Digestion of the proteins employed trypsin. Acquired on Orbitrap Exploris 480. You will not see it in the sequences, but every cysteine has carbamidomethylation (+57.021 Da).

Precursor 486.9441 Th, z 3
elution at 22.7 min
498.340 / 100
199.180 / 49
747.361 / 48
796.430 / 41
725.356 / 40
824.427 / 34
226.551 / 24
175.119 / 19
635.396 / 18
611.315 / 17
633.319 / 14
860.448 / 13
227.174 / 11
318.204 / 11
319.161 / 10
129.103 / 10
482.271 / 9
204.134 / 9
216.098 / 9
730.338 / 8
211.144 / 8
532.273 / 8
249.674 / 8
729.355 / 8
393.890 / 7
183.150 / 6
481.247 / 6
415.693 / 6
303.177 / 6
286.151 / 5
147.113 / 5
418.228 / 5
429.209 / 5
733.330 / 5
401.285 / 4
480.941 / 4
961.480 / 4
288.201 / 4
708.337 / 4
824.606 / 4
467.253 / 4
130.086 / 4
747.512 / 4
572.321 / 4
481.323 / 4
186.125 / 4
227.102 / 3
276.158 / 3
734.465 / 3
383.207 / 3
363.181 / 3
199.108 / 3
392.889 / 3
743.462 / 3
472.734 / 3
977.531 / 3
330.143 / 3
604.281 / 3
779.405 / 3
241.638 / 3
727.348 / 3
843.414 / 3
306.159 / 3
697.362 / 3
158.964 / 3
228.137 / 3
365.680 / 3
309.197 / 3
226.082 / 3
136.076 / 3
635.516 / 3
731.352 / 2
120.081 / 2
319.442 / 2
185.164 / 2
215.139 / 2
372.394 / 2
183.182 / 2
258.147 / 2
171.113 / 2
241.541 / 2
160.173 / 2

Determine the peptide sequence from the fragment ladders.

Precursor neutral mass is 1457.810 Da (m/z 486.9441, charge state 3+).

The y ions, taken from the C-terminus, build up from water plus a proton (19.018):
y1 175.119: +156.101 = R
y2 288.201: +113.082 = L/I
y3 401.285: +113.084 = L/I
y4 498.340: +97.055 = P
y5 635.396: +137.056 = H
y6 734.465: +99.069 = V
The whole peptide (MH+) lies 724.35 above the last y ion, matching unidentified residues

b series read N-terminus first; origin at a proton (1.007):
b2 286.151: +285.144 = possibly E + R, or V + W
b3 383.207: +97.056 = P
b4 482.271: +99.064 = V
b5 611.315: +129.044 = E
b6 725.356: +114.041 = N
b7 824.427: +99.071 = V
b8 961.480: +137.053 = H

Combined: <gap 285.144>PVENVHPLLR. These steps give only the mass of each gap. L stands for leucine or isoleucine, which have the same mass.

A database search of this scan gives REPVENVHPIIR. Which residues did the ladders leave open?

285.144 Da is RE, whose residues add up to 285.144.
Peptide mass: 1457.810 Da (calculated).

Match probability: 0.99
Annotation: 175.12 is y1 | 183.15 is internal PI-CO | 199.11 is internal EP-CO | 211.14 is internal PI | 227.10 is internal EP | 241.64 is b4(2+) | 249.67 is y4(2+) | 286.15 is b2 | 288.20 is y2 | 306.16 is b5(2+) | 318.20 is y5(2+) | 363.18 is b6(2+) | 383.21 is b3 | 401.29 is y3 | 472.73 is b8-NH3(2+) | 480.94 is p-H2O(3+) | 481.25 is b8(2+) | 482.27 is b4 | 498.34 is y4 | 611.32 is b5 | 635.40 is y5 | 697.36 is a6 | 708.34 is b6-NH3 | 725.36 is b6 | 734.47 is y6 | 796.43 is a7 | 824.43 is b7 | 961.48 is b8
Probably mixed in: LLNTNVDGK/2 at m/z 487.27, with 147.11 is y1 | 204.13 is y2 | 227.17 is b2 | 319.16 is y3 | 418.23 is y4 | 532.27 is y5 | 633.32 is y6 | 747.36 is y7 | 860.45 is y8